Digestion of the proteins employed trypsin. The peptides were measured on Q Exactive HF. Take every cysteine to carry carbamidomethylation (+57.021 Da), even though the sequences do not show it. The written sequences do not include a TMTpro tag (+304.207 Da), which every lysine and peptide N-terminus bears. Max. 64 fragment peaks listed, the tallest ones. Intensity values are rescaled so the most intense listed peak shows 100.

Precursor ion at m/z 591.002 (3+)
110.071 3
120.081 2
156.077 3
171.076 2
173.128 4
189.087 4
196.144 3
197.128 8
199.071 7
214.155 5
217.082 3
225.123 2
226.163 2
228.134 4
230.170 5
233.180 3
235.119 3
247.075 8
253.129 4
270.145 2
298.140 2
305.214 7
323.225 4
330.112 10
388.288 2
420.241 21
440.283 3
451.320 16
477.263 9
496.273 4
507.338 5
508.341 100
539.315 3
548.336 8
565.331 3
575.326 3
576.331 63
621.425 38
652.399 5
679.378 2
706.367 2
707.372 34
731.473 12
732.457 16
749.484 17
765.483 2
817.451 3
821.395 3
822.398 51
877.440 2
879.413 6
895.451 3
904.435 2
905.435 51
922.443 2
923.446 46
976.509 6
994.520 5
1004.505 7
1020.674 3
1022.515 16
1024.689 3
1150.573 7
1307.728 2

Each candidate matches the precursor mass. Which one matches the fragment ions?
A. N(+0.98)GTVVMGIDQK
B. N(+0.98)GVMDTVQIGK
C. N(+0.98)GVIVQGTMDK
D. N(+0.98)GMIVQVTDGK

Pick B, N(+0.98)GVMDTVQIGK.

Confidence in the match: 99%
Explained peaks:
mz,ion
189.087,int. DT-CO
199.071,int. DT-H2O
217.082,int. DT
226.163,y1^2+
228.134,int. VQ
247.075,int. MD
305.214,tag ion
420.241,b1
451.320,y1
477.263,b2
508.341,y2
548.336,a3
576.331,b3
621.425,y3
679.378,a4
707.372,b4
731.473,y4-H2O
732.457,y4-NH3
749.484,y4
822.398,b5
895.451,a6
905.435,b6-H2O
923.446,b6
994.520,a7
1004.505,b7-H2O
1022.515,b7
1150.573,b8